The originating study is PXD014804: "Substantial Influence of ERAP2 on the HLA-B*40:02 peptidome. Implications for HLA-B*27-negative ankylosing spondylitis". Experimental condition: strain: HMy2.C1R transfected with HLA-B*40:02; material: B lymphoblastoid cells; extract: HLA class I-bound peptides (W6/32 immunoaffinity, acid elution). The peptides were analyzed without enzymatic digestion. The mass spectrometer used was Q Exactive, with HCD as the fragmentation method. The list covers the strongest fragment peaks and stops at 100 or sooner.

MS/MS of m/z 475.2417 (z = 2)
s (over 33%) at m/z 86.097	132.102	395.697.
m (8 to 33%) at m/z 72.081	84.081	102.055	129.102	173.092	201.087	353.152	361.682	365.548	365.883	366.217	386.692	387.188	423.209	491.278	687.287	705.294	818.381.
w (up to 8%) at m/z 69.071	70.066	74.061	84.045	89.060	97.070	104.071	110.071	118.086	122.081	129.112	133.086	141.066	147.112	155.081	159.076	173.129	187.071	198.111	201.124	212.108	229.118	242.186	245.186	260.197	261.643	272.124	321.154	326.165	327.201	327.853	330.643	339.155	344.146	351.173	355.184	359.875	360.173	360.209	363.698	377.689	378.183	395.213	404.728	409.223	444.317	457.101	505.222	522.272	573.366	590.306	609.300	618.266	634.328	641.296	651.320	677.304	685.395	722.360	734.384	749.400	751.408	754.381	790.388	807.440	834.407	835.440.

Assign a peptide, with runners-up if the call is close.
AEM[+15.9949]RNSIL
Reliability: 95%
Next best: none close

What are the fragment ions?
132.102 is y1+, 245.186 is y2+, 749.400 is y6+, 201.087 is b2+, 618.266 is b5+, 705.294 is b6+, 353.152 is b6++, 818.381 is b7+, 685.395 is y6-CH4SO+, 641.296 is b6-CH4SO+, 687.287 is b6-H2O+, 344.146 is b6-H2O++, 754.381 is b7-CH4SO+, 173.092 is a2+, 677.304 is a6+, 790.388 is a7+, 505.222 is int M[+15.9949]RNS, 84.045 is immonium E-H2O, 86.097 is immonium L/I, 102.055 is immonium E, 129.112 is immonium R